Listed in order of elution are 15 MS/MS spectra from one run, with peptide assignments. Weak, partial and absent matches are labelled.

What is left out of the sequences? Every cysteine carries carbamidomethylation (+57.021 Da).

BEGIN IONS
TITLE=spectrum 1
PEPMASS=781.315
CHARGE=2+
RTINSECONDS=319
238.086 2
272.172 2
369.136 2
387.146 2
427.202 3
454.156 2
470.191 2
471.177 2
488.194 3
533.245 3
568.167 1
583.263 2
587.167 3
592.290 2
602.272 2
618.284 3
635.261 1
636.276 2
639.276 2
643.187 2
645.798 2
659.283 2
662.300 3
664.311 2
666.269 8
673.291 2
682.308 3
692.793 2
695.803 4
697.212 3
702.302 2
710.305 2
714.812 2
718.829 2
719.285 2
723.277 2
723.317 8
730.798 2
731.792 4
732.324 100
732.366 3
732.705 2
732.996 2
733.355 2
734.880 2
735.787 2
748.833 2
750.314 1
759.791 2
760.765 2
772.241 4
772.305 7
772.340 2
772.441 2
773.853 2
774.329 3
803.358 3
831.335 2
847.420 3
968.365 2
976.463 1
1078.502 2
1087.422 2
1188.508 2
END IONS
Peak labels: b4-H3PO4+ = 387.146, b5-H3PO4+ = 488.194, b5-H2O+ = 568.167, b12-H3PO4++ = 659.283, y5+ = 662.300, y11++ = 666.269, b6-H2O+ = 697.212, y12++ = 730.798, precursor-H3PO4++ = 732.324, b7+ = 772.241, precursor-H2O++ = 772.305, y7+ = 847.420, y8+ = 976.463, b11-H3PO4+ = 1188.508
Suggested sequence: TESS[Phospho]TEGKEQEEK (tentative); or TES[Phospho]STEGKEQEEK (tentative); or TESST[Phospho]EGKEQEEK (doubtful)

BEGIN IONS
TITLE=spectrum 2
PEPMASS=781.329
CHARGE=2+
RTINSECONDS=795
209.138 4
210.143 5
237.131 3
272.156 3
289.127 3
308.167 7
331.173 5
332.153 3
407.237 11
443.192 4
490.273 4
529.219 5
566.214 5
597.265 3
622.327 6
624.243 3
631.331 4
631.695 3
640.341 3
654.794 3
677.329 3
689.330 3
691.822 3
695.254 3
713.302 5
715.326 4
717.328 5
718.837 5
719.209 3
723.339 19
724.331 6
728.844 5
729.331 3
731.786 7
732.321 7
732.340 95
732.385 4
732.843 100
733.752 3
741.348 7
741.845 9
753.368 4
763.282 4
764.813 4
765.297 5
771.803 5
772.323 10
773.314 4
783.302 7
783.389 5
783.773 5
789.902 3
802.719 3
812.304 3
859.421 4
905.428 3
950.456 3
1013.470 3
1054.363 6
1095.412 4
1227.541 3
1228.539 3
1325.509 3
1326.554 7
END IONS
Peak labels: a2+ = 209.138, b2+ = 237.131, internal AVT = 272.156, b3+ = 308.167, y3-H3PO4+ = 331.173, b4+ = 407.237, b5-H2O+ = 490.273, y9-H3PO4++ = 529.219, y4+ = 566.214, y5-H3PO4+ = 597.265, b6+ = 622.327, y5+ = 695.254, precursor-H3PO4++ = 732.340, precursor-H3PO4++ isotope = 732.843, b7+ = 753.368, precursor-H2O++ = 772.323, y8+ = 1054.363, y11-H3PO4+ = 1227.541, y11-H3PO4+ isotope = 1228.539, y11+ = 1325.509
Suggested sequence: HVAVTNMNEHSS[Phospho]R (tentative); or HVAVTNMNEHS[Phospho]SR (tentative)

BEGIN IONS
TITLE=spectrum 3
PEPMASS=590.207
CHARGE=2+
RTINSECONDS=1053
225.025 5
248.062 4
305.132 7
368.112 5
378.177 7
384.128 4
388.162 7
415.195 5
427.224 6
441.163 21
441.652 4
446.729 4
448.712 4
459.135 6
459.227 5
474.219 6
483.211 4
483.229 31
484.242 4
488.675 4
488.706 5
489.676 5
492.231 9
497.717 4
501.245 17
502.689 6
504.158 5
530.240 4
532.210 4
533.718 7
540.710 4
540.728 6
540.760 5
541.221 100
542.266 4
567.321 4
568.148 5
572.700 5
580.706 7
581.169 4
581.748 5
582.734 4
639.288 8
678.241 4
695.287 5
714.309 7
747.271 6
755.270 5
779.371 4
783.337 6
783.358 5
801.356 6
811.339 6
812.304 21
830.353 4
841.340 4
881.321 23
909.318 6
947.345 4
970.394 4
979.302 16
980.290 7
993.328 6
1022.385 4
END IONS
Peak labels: y8-H3PO4++ = 441.163, y4+ = 501.245, precursor-H3PO4++ = 541.221, b7-H3PO4+ = 678.241, y6+ = 755.270, y7+ = 812.304, y8-H3PO4+ = 881.321, y8+ = 979.302
Suggested sequence: SLS[Phospho]GSS[Phospho]PCPK (leaning); or SLS[Phospho]GS[Phospho]SPCPK (doubtful)

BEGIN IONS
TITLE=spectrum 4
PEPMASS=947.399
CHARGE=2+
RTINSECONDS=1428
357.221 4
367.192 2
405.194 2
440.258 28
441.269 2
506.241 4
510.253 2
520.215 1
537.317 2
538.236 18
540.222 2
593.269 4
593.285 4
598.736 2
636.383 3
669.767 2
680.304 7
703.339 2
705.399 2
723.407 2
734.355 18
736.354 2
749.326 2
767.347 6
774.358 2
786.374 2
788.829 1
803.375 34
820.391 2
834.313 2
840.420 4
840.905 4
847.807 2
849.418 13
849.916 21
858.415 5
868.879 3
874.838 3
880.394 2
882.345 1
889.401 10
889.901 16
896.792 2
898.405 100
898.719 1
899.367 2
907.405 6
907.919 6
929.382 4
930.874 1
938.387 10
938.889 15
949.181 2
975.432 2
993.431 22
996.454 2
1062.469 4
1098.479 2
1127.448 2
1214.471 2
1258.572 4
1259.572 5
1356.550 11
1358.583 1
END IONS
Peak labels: b3+ = 357.221, y3+ = 405.194, b4-H3PO4+ = 440.258, y4+ = 506.241, b5-H3PO4+ = 537.317, b4+ = 538.236, y5+ = 593.269, b10-H2O++ = 598.736, b6-H3PO4+ = 636.383, y12-H2O++ = 669.767, y6+ = 680.304, b6+ = 734.355, y7-H2O+ = 749.326, y7+ = 767.347, b7-H3PO4+ = 803.375, precursor-H3PO4++ = 898.405, precursor-H2O++ = 938.387, precursor-NH3++ = 938.889, y9-H2O+ = 975.432, y9+ = 993.431, b9+ = 1127.448, b10+ = 1214.471, y12-H3PO4+ = 1258.572, y12-H3PO4+ isotope = 1259.572, y12+ = 1356.550
Suggested sequence: SRLT[Phospho]PVS[Phospho]PESSSTEEK (fairly confident); or S[Phospho]RLTPVS[Phospho]PESSSTEEK (doubtful)

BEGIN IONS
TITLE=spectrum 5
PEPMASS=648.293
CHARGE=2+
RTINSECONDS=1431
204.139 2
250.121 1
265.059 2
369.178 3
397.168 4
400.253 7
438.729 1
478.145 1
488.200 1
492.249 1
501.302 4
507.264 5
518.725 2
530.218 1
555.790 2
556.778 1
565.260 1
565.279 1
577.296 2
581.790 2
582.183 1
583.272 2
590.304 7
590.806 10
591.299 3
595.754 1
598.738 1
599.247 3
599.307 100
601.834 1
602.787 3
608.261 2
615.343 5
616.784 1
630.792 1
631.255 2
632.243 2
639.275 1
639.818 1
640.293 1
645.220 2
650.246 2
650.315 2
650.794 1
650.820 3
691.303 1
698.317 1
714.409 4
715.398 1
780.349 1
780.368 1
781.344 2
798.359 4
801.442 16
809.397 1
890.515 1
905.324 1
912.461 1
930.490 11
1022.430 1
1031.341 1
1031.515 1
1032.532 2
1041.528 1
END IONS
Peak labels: b4-H3PO4+ = 397.168, y4+ = 400.253, y5+ = 501.302, y10-H3PO4++ = 507.264, y11-H3PO4++ = 555.790, b5+ = 582.183, b6-H3PO4+ = 583.272, precursor-H3PO4++ = 599.307, y6+ = 615.343, y7+ = 714.409, b8-H3PO4+ = 798.359, y8+ = 801.442, y9-H2O+ = 912.461, y9+ = 930.490
Suggested sequence: SPT[Phospho]ESVNTPVGK (leaning); or S[Phospho]PTESVNTPVGK (doubtful)

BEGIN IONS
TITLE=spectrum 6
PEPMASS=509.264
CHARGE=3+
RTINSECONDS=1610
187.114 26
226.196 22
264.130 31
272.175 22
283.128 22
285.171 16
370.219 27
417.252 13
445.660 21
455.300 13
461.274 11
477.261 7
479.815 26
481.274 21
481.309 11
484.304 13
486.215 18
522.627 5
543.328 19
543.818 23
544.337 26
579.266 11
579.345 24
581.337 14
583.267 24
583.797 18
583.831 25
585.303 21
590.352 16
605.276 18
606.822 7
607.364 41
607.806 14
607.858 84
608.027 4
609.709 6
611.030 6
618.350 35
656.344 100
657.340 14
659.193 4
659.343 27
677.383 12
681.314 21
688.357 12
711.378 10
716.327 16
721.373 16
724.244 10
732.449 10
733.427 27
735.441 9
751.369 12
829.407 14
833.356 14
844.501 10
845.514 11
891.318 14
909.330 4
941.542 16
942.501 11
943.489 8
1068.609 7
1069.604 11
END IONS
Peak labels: y9-H3PO4++ = 543.328, y4+ = 579.266, y9-NH3++ = 583.797, y11-H3PO4++ = 607.364, y5-H3PO4+ = 618.350, y11++ = 656.344, y5+ = 716.327, y6+ = 829.407, y7-H3PO4+ = 844.501, y7+ = 942.501
Suggested sequence: DVGAQILLHS[Phospho]HKK (confident)

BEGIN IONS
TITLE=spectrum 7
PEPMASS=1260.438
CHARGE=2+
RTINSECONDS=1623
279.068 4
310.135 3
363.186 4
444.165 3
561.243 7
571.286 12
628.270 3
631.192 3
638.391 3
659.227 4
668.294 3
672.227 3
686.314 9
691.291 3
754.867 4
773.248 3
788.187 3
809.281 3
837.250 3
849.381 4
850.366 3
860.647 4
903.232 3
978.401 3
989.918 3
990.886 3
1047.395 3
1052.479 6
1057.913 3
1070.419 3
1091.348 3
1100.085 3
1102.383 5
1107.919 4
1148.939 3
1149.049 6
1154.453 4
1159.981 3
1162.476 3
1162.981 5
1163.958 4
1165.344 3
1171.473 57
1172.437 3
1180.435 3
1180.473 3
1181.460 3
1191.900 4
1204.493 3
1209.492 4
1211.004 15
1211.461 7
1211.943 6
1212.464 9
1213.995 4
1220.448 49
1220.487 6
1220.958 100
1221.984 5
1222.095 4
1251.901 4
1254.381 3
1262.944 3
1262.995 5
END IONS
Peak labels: y3+ = 363.186, y5-H3PO4+ = 561.243, b5+ = 571.286, y5+ = 659.227, b6-H2O+ = 668.294, b6+ = 686.314, y9+ = 1102.383, precursor-H3PO4++ = 1211.461
Suggested sequence: LRGEDDY[Phospho]NMDENEAES[Phospho]ETDK (leaning); or LRGEDDYNMDENEAES[Phospho]ET[Phospho]DK (doubtful)

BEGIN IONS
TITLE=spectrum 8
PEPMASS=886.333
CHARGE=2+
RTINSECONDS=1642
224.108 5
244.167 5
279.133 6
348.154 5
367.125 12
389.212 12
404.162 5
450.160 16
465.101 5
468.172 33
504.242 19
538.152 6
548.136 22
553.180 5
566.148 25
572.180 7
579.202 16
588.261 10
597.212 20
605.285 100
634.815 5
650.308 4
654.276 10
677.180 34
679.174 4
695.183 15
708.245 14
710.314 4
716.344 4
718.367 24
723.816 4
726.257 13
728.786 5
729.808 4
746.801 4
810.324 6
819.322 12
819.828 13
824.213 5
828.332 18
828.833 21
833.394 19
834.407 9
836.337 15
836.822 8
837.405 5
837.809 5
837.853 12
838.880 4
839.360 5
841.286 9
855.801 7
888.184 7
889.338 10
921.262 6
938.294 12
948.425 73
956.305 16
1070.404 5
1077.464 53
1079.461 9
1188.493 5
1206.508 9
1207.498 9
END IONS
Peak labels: b4-H3PO4+ = 367.125, y3+ = 389.212, b4+ = 465.101, b5-H3PO4+ = 468.172, y4+ = 504.242, a5+ = 538.152, b5-H2O+ = 548.136, b5+ = 566.148, y5-NH3+ = 588.261, b6-H3PO4+ = 597.212, y5+ = 605.285, y11++ = 654.276, b6-H2O+ = 677.180, b6+ = 695.183, y6+ = 718.367, b7-H3PO4+ = 726.257, b7+ = 824.213, y7+ = 833.394, b8-H3PO4+ = 841.286, b8-H2O+ = 921.262, y8+ = 948.425, b9-H3PO4+ = 956.305, y9+ = 1077.464, y10-H2O+ = 1188.493, y10+ = 1206.508
Suggested sequence: [Gln->pyro-Glu]-QAS[Phospho]DTEEDDITDNQK (fairly confident)

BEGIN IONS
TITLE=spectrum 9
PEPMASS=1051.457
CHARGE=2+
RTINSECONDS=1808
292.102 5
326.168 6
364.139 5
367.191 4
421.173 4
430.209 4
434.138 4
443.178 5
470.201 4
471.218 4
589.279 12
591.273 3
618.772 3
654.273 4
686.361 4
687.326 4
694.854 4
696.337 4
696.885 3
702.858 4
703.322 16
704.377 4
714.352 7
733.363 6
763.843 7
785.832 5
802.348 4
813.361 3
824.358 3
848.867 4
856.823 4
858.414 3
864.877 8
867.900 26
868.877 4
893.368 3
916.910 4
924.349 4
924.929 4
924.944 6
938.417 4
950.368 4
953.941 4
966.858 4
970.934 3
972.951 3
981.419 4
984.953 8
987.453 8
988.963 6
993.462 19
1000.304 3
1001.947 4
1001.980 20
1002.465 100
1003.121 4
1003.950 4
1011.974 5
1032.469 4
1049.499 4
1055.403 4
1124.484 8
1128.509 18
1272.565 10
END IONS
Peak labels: internal PLD = 326.168, b4-H3PO4+ = 367.191, internal PESE = 443.178, y5+ = 589.279, y6+ = 703.322, y16++ = 867.900, precursor-H3PO4++ = 1002.465, y10+ = 1128.509, y12+ = 1272.565
Suggested sequence: S[Phospho]SLPLDHGSPAQENPESEK (leaning); or SS[Phospho]LPLDHGSPAQENPESEK (doubtful)

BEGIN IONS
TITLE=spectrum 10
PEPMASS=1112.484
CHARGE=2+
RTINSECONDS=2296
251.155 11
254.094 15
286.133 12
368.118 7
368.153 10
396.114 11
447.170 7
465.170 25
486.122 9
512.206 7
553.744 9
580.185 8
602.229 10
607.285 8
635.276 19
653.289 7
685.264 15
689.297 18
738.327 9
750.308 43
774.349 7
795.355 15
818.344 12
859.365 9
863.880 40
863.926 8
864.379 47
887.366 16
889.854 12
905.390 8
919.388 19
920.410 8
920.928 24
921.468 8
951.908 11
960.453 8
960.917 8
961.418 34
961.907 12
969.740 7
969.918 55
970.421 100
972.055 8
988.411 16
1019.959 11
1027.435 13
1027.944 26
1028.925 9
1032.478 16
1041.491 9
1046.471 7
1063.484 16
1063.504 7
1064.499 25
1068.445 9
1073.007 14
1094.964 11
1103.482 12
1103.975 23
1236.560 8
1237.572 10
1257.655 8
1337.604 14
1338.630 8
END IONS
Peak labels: internal DHD = 368.118, internal DPDH = 465.170, internal PDHDH = 602.229, a6+ = 607.285, b6+ = 635.276, b12++ = 653.289, y5+ = 689.297, b7+ = 750.308, y13++ = 795.355, y6+ = 818.344, a8+ = 859.365, y14++ = 863.880, y14++ isotope = 864.379, b8+ = 887.366, b15++ = 889.854, y7+ = 919.388, y16-H2O++ = 960.917, y16-NH3++ = 961.418, y16++ = 969.918, y16++ isotope = 970.421, b9+ = 988.411, y17++ = 1027.435, y17++ isotope = 1027.944, y8+ = 1032.478, precursor-H3PO4++ = 1063.504, precursor-H2O++ = 1103.482, precursor-NH3++ = 1103.975, y10+ = 1236.560, y10+ isotope = 1237.572, y11+ = 1337.604
Suggested sequence: VADPDHDHTGFLTEY[Phospho]VATR (confident)

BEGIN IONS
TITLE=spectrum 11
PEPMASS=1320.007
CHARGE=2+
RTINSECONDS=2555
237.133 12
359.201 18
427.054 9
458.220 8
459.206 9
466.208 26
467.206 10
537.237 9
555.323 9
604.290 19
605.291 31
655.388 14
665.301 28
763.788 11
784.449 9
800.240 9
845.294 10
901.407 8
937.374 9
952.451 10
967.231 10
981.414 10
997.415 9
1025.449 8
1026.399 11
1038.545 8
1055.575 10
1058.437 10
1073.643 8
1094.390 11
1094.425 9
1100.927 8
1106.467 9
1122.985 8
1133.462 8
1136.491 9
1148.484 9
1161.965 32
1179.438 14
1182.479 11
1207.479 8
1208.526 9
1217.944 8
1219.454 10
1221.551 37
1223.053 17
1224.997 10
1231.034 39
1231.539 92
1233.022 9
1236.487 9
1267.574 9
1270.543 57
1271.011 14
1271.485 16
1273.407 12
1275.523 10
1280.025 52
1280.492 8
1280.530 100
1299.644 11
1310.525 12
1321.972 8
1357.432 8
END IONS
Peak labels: b2+ = 237.133, y4-H2O+ = 458.220, y4-NH3+ = 459.206, b4+ = 466.208, b5+ = 537.237, y6+ = 604.290, b6+ = 665.301, b9+ = 1094.390, precursor-H3PO4++ = 1271.011
Suggested sequence: VHNDAQS[Phospho]FDY[Phospho]DHDAFLGAEEAK (fairly confident)

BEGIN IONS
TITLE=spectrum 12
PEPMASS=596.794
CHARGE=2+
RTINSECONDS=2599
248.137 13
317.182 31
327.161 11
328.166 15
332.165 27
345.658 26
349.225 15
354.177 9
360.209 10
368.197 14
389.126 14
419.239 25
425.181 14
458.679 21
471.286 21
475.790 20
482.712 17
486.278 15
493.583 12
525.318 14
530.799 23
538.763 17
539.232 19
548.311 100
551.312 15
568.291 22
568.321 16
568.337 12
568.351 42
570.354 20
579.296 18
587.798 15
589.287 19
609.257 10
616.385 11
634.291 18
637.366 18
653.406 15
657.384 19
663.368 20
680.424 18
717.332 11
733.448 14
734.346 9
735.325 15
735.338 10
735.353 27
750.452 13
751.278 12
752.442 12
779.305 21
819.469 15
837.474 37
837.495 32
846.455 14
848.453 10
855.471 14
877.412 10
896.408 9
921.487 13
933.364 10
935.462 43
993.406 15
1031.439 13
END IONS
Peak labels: b4-H2O+ = 327.161, y8-H3PO4++ = 419.239, y4+ = 471.286, y9-H3PO4++ = 475.790, y5-NH3+ = 551.312, y10++ = 568.291, y5+ = 568.351, precursor-H2O++ = 587.798, y6-H3PO4+ = 637.366, y6-H2O+ = 717.332, y6+ = 735.338, y7-H3PO4+ = 750.452, y8-H3PO4+ = 837.474, y8+ = 935.462
Suggested sequence: GSLSLS[Phospho]PPLNK (confident)

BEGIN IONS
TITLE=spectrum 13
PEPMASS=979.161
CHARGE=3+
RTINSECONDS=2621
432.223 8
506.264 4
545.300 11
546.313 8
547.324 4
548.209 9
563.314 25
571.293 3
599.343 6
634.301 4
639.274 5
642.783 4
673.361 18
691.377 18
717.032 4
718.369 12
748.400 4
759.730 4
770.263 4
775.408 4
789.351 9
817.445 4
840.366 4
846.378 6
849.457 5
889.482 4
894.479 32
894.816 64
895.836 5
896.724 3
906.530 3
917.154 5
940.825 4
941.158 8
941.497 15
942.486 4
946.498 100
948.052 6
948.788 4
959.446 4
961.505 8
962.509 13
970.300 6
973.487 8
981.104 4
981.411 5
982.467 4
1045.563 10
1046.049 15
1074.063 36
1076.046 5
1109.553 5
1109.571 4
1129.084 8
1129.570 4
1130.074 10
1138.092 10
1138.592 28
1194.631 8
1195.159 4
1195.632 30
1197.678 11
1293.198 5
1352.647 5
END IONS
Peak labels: b5+ = 548.209, b6-H3PO4+ = 563.314, y11++ = 599.343, b7-H3PO4+ = 691.377, y6+ = 718.369, b8-H3PO4+ = 748.400, b7+ = 789.351, y7+ = 817.445, b8+ = 846.378, y26+++ = 894.479, y26+++ isotope = 894.816, precursor-H3PO4+++ = 946.498, y18++ = 961.505, precursor-NH3+++ = 973.487, y21++ = 1074.063, b22++ = 1109.553, y22-H2O++ = 1129.084, y22-NH3++ = 1129.570, y22-NH3++ isotope = 1130.074, y22++ = 1138.092, y23++ = 1194.631, y11+ = 1197.678
Suggested sequence: SS[Phospho]PPVLQGPAPAGFSQHPGLLVPHTHAR (tentative); or S[Phospho]SPPVLQGPAPAGFSQHPGLLVPHTHAR (doubtful)

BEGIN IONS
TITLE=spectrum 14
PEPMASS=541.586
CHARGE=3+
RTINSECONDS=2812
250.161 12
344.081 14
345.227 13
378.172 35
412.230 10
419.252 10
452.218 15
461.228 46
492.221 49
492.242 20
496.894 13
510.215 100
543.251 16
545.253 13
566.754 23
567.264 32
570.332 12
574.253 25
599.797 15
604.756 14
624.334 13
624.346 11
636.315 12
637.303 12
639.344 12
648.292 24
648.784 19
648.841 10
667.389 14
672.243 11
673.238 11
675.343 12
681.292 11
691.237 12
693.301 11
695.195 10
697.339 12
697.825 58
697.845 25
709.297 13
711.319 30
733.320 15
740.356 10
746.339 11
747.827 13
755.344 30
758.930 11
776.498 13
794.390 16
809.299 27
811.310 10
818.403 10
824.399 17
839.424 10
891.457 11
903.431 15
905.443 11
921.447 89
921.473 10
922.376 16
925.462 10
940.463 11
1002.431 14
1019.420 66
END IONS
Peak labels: y8-H3PO4++ = 461.228, y8++ = 510.215, y9++ = 566.754, y5-H3PO4+ = 574.253, y10++ = 648.292, y11-H3PO4++ = 648.841, y5+ = 672.243, y11++ = 697.825, y6-H3PO4+ = 711.319, y12-H2O++ = 746.339, y12++ = 755.344, y6+ = 809.299, y7-H3PO4+ = 824.399, y8-H3PO4+ = 921.447, y7+ = 922.376, y8+ = 1019.420
Suggested sequence: IDVYLPLHSS[Phospho]QDR (tentative); or IDVYLPLHS[Phospho]SQDR (tentative)

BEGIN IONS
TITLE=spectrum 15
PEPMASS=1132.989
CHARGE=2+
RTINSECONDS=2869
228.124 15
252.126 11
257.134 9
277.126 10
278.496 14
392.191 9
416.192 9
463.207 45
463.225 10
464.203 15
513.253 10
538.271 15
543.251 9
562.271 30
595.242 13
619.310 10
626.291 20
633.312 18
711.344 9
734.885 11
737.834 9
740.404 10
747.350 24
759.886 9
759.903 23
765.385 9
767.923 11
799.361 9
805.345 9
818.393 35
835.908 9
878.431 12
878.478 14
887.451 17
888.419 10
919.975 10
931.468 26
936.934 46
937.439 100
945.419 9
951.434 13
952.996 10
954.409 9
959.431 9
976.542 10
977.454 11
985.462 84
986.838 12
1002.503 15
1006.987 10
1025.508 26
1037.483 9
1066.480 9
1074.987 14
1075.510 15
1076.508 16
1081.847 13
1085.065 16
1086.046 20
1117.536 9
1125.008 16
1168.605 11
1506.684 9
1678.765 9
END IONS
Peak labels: b4-H3PO4+ = 392.191, y3+ = 463.207, y4+ = 562.271, y5+ = 633.312, y6+ = 747.350, y7+ = 818.393, y17++ = 888.419, y8+ = 931.468, y18++ = 936.934, y18++ isotope = 937.439, y19++ = 985.462, y9+ = 1002.503, y10+ = 1117.536, y14+ = 1506.684, y16+ = 1678.765
Suggested sequence: QS[Phospho]PPPATGNMSDALANAVCQR (confident)

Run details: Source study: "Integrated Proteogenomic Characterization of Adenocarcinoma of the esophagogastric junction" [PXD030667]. Sample species: Homo sapiens. Proteins were cut into peptides with trypsin. Spectra were acquired on autoflex.